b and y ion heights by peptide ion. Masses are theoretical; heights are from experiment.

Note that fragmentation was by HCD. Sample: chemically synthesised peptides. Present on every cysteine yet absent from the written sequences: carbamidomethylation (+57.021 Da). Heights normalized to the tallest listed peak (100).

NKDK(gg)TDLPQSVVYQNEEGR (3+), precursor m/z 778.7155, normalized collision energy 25
175.119 2 y(1)
232.140 6 y(2)
243.145 5 b(2)
358.172 3 b(3)
361.183 6 y(3)
366.667 1 y(6)^2
448.199 9 y(7)^2
465.238 3 b(7)^2
490.226 6 y(4)
497.733 6 y(8)^2
513.764 8 b(8)^2
547.267 2 y(9)^2
577.794 16 b(9)^2
590.783 1 y(10)^2
600.310 4 b(4)
604.269 25 y(5)
621.310 22 b(10)^2
654.813 1 y(11)^2
670.844 37 b(11)^2
701.358 4 b(5)
703.339 46 y(12)^2
720.378 29 b(12)^2
732.327 33 y(6)
759.881 4 y(13)^2
801.910 6 b(13)^2
816.385 8 b(6)
817.394 3 y(14)^2
865.939 4 b(14)^2
895.390 100 y(7)
929.469 56 b(7)
987.482 2 b(16)^2
988.987 1 y(16)^2
994.459 85 y(8)
1026.521 1 b(8)
1046.501 4 y(17)^2
1080.514 4 b(18)^2
1093.527 16 y(9)
1154.580 6 b(9)
1180.559 28 y(10)
1241.612 3 b(10)
1308.618 5 y(11)
1340.680 6 b(11)
1405.671 4 y(12)
1439.749 3 b(12)

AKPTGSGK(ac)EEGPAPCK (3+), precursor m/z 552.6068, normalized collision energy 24
147.113 12 y(1)
200.139 48 b(2)
228.134 2 b(5)^2
286.647 46 y(5)^2
307.143 7 y(2)
315.157 28 y(6)^2
379.679 6 y(7)^2
385.214 17 b(8)^2
398.240 4 b(4)
404.196 95 y(3)
444.200 6 y(8)^2
449.735 26 b(9)^2
475.233 10 y(4)
514.256 34 b(10)^2
529.253 6 y(9)^2
542.293 5 b(6)
542.767 42 b(11)^2
557.763 3 y(10)^2
572.286 84 y(5)
591.293 6 b(12)^2
599.315 3 b(7)
601.280 1 y(11)^2
626.812 24 b(13)^2
629.308 86 y(6)
629.790 4 y(12)^2
728.840 100 y(14)^2
755.354 7 b(15)^2
758.350 42 y(7)
769.420 23 b(8)
792.888 1 y(15)^2
887.393 30 y(8)
898.463 22 b(9)
1027.505 16 b(10)
1084.527 16 b(11)
1252.617 2 b(13)

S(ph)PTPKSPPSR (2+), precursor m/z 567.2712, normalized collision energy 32
175.119 11 y(1)
265.058 19 b(2)
336.195 6 y(6)^2
366.106 9 b(3)
384.722 76 y(7)^2
435.246 40 y(8)^2
456.257 30 y(4)
483.772 61 y(9)^2
543.289 45 y(5)
671.383 10 y(6)
768.436 100 y(7)

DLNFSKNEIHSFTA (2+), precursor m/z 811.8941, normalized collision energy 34
191.103 45 y(2)
229.118 84 b(2)
343.161 100 b(3)
425.203 2 y(4)
474.725 4 b(8)^2
490.230 24 b(4)
523.767 4 y(9)^2
562.262 52 y(5)
567.283 3 y(10)^2
577.262 14 b(5)
599.796 45 b(10)^2
640.817 3 y(11)^2
643.312 42 b(11)^2
675.346 9 y(6)
697.839 6 y(12)^2
705.357 3 b(6)
716.846 4 b(12)^2
754.381 3 y(13)^2
804.389 4 y(7)
819.400 10 b(7)
918.432 15 y(8)
948.442 43 b(8)
1046.526 12 y(9)
1061.526 43 b(9)
1133.559 24 y(10)
1198.585 6 b(10)
1280.627 8 y(11)
1394.670 3 y(12)

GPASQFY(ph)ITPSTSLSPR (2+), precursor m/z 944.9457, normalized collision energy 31
155.081 10 b(2)
175.119 2 y(1)
226.119 10 b(3)
272.172 12 y(2)
313.151 6 b(4)
359.204 11 y(3)
441.209 7 b(5)
472.288 4 y(4)
559.320 8 y(5)
588.278 3 b(6)
660.367 5 y(6)
724.845 2 y(12)^2
747.400 5 y(7)
831.307 8 b(7)
844.452 100 y(8)
916.435 5 y(16)^2
945.500 64 y(9)
1045.439 7 b(9)
1058.584 39 y(10)
1301.614 30 y(11)
1448.682 30 y(12)
1663.773 2 y(14)
1734.810 2 y(15)

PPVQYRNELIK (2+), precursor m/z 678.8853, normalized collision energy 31
147.113 33 y(1)
195.113 6 b(2)
260.197 17 y(2)
294.181 7 b(3)
373.281 4 y(3)
422.240 7 b(4)
428.227 1 b(7)^2
492.749 30 b(8)^2
532.298 2 y(8)^2
549.291 56 b(9)^2
581.833 9 y(9)^2
605.833 47 b(10)^2
616.366 2 y(5)
630.359 100 y(10)^2
741.404 2 b(6)
772.468 2 y(6)
935.531 10 y(7)
984.490 13 b(8)
1063.589 14 y(8)
1097.574 24 b(9)
1162.658 15 y(9)
1210.658 14 b(10)
1259.711 26 y(10)

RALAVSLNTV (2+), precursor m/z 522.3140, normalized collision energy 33
118.086 11 y(1)
219.134 43 y(2)
256.171 1 b(5)^2
299.687 5 b(6)^2
333.177 4 y(3)
341.230 5 b(3)
412.267 22 b(4)
463.775 12 b(9)^2
511.335 65 b(5)
598.367 95 b(6)
711.451 96 b(7)
825.494 100 b(8)
926.542 9 b(9)

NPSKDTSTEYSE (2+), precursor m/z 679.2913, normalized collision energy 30
148.060 26 y(1)
212.103 13 b(2)
235.092 100 y(2)
299.135 2 b(3)
398.156 18 y(3)
480.717 14 b(9)^2
542.257 3 b(5)
562.249 8 b(10)^2
605.765 6 b(11)^2
622.270 9 y(11)^2
643.305 6 b(6)
730.337 3 b(7)
831.384 5 b(8)
960.427 40 b(9)
1059.448 2 y(9)
1123.490 15 b(10)
1146.480 4 y(10)
1210.522 3 b(11)
1243.532 2 y(11)

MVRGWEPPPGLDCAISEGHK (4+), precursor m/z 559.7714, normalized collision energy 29
147.113 8 y(1)
231.116 3 b(2)
279.138 3 y(5)^2
284.172 4 y(2)
315.663 5 b(5)^2
335.680 4 y(6)^2
341.193 8 y(3)
380.184 15 b(6)^2
387.217 3 b(3)
428.540 2 y(12)^3
428.710 50 b(7)^2
444.239 2 b(4)
451.213 3 y(8)^2
460.891 11 y(13)^3
470.236 4 y(4)
477.237 14 b(8)^2
493.242 29 y(14)^3
508.727 3 y(9)^2
554.274 2 b(10)^2
557.268 44 y(5)
565.269 2 y(10)^2
593.780 5 y(11)^2
610.816 1 b(11)^2
630.318 28 b(5)
642.306 100 y(12)^2
669.323 2 y(18)^3
670.352 17 y(6)
690.832 79 y(13)^2
739.359 34 y(14)^2
741.389 9 y(7)
759.361 96 b(6)
856.413 9 b(7)
901.420 8 y(8)
1016.447 5 y(9)
1186.552 3 y(11)
1283.605 3 y(12)

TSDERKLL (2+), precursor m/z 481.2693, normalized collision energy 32
132.102 13 y(1)
189.087 32 b(2)
245.186 13 y(2)
304.114 8 b(3)
329.716 18 y(5)^2
359.180 5 b(6)^2
373.281 3 y(3)
387.229 21 y(6)^2
415.722 91 b(7)^2
430.745 74 y(7)^2
529.382 18 y(4)
589.258 4 b(5)
658.425 44 y(5)
717.353 53 b(6)
773.452 100 y(6)
830.437 16 b(7)
860.484 55 y(7)